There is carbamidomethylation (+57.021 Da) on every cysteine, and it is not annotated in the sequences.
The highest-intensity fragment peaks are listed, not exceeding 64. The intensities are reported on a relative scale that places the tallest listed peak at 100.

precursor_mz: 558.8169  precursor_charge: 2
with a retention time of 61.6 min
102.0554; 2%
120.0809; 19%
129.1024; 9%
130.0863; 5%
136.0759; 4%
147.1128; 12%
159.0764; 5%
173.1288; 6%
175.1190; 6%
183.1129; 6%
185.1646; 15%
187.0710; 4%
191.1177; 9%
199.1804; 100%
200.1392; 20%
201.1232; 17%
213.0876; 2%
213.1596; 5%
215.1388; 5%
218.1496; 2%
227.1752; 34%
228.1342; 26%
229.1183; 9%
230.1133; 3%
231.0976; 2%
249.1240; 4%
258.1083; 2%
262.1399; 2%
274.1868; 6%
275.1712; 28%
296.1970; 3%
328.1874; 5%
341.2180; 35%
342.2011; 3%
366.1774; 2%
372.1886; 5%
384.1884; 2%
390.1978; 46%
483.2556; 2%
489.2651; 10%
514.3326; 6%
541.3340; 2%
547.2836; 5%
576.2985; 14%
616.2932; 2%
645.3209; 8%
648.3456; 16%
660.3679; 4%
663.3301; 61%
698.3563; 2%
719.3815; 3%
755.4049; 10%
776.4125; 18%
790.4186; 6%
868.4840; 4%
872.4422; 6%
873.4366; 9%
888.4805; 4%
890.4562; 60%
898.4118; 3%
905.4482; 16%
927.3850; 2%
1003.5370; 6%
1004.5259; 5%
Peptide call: IINISSVN(+0.98)GAK (confidence 0.99)
PTMs: deamidation on N8
Formula: C48H85N13O17
Calculated monoisotopic mass: 1115.6186 Da
Explained intensity: 71%
Bonds covered: 10 of 10
Stretches of unproven order: none
Ions assigned:
102.0554; 2% [?]
120.0809; 19% [?]
129.1024; 9% [y1-H2O]
130.0863; 5% [y1-NH3]
136.0759; 4% [?]
147.1128; 12% [y1]
159.0764; 5% [?]
173.1288; 6% [?]
175.1190; 6% [?]
183.1129; 6% [?]
185.1646; 15% [?]
187.0710; 4% [?]
191.1177; 9% [?]
199.1804; 100% [a2]
200.1392; 20% [y2-H2O]
201.1232; 17% [y2-NH3]
213.0876; 2% [?]
213.1596; 5% [?]
215.1388; 5% [?]
218.1496; 2% [y2]
227.1752; 34% [b2]
228.1342; 26% [internal IN]
229.1183; 9% [?]
230.1133; 3% [?]
231.0976; 2% [?]
249.1240; 4% [?]
258.1083; 2% [?]
262.1399; 2% [?]
274.1868; 6% [?]
275.1712; 28% [y3]
296.1970; 3% [?]
328.1874; 5% [?]
341.2180; 35% [b3]
342.2011; 3% [?]
366.1774; 2% [?]
372.1886; 5% [y4-H2O]
384.1884; 2% [?]
390.1978; 46% [y4]
483.2556; 2% [?]
489.2651; 10% [y5]
514.3326; 6% [?]
541.3340; 2% [b5]
547.2836; 5% [?]
576.2985; 14% [y6]
616.2932; 2% [?]
645.3209; 8% [y7-H2O]
648.3456; 16% [?]
660.3679; 4% [?]
663.3301; 61% [y7]
698.3563; 2% [?]
719.3815; 3% [?]
755.4049; 10% [?]
776.4125; 18% [y8]
790.4186; 6% [?]
868.4840; 4% [?]
872.4422; 6% [y9-H2O]
873.4366; 9% [y9-NH3]
888.4805; 4% [?]
890.4562; 60% [y9]
898.4118; 3% [?]
905.4482; 16% [?]
927.3850; 2% [?]
1003.5370; 6% [y10]
1004.5259; 5% [?]

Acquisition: The proteins were cleaved with trypsin. Instrument used: Q Exactive HF.